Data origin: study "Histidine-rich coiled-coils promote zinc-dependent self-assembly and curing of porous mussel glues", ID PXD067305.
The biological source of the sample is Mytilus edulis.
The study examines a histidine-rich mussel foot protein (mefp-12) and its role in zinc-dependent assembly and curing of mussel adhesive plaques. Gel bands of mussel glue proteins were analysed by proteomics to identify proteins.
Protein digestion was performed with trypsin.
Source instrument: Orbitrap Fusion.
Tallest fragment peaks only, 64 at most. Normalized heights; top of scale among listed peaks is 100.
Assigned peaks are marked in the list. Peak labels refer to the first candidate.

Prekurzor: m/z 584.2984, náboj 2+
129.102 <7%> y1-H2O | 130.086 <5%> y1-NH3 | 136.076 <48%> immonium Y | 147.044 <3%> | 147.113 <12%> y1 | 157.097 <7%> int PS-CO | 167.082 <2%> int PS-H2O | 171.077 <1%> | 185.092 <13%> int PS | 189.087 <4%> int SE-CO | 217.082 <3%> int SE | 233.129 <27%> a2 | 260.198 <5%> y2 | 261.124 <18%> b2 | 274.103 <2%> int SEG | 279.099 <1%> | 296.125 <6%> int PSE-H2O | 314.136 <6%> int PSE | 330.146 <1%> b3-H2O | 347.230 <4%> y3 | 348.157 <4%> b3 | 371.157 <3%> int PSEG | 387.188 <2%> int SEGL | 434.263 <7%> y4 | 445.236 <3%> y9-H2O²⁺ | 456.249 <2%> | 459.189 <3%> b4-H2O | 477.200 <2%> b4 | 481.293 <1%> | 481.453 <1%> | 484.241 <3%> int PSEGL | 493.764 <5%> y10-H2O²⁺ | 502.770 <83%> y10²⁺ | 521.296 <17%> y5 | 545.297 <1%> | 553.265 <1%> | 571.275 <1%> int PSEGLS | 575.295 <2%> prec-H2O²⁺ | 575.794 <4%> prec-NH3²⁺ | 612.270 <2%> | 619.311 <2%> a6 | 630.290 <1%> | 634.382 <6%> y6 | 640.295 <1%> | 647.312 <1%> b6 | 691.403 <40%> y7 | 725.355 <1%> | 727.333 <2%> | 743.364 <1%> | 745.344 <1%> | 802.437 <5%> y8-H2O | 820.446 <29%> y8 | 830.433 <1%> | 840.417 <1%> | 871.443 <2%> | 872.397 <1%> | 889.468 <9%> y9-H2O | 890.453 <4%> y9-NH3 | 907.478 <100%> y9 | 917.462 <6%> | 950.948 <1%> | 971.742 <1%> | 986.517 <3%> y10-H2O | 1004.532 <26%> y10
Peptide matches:
- YPSEGLSSSLK | high
PTMs: none | Molecular formula: C51H82N12O19 | Precursor error: +0.3 ppm | Intensity explained: 94% | Bond coverage: 10 of 10 | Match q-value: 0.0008 | Source protein: Uncharacterized protein (MEDL_7520, A0A8S3QCA1) | Taxon: Mytilus edulis | Precursor neutral mass: 1166.582 Da